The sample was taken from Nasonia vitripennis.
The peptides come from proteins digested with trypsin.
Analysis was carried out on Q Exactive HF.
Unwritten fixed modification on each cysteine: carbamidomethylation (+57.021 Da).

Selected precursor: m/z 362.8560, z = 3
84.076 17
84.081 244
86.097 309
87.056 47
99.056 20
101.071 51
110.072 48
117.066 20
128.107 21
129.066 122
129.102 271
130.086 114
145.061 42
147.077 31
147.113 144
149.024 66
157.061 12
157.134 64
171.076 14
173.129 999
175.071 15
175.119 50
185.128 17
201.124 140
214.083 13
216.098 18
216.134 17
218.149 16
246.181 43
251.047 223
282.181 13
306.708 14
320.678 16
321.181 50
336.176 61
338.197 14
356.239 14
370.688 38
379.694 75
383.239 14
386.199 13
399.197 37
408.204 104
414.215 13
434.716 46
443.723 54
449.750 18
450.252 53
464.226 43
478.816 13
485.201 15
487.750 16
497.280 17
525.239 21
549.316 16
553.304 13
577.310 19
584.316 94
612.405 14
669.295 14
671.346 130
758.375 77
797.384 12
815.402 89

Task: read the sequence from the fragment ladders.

The precursor, m/z 362.8560 with charge state 3+, has neutral mass 1085.546 Da.

From the C-terminus, the y series, with water plus one proton (19.018) as its origin:
y1 147.113: +128.095 = K
y2 246.181: +99.068 = V
y3 383.239: +137.058 = H
y4 497.280: +114.041 = N
y5 584.316: +87.036 = S
y6 671.346: +87.030 = S
y7 758.375: +87.029 = S
y8 815.402: +57.027 = G
MH+ minus the last y ion: 271.15 = a stretch that the mass alone does not identify

So far the sequence reads [gap 271.15]GSSSNHVK, with masses in place of the unread parts.

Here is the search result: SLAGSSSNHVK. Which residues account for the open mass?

271.15 = SLA (calculated 271.153)
Total: 1085.547 Da calculated, 1085.546 Da from the precursor.

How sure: 0.99
Peak annotations: immonium K-NH3 (84.081) | immonium L/I (86.097) | immonium N (87.056) | int(AG-CO) (101.071) | immonium H (110.072) | int(GS-CO) (117.066) | int(AG) (129.066) | y(1)-H2O (129.102) | y(1)-NH3 (130.086) | int(GS) (145.061) | int(SS-CO) (147.077) | y(1) (147.113) | int(SS-H2O) (157.061) | int(LA-CO) (157.134) | a(2) (173.129) | int(SS) (175.071) | int(LA) (185.128) | b(2) (201.124) | int(AGS) (216.098) | y(2) (246.181) | y(6)²⁺ (336.176) | y(7)-H2O²⁺ (370.688) | y(7)²⁺ (379.694) | y(3) (383.239) | y(8)-H2O²⁺ (399.197) | y(8)²⁺ (408.204) | y(9)-H2O²⁺ (434.716) | y(9)²⁺ (443.723) | y(4) (497.280) | y(5) (584.316) | y(6) (671.346) | y(7) (758.375) | y(8)-H2O (797.384) | y(8) (815.402)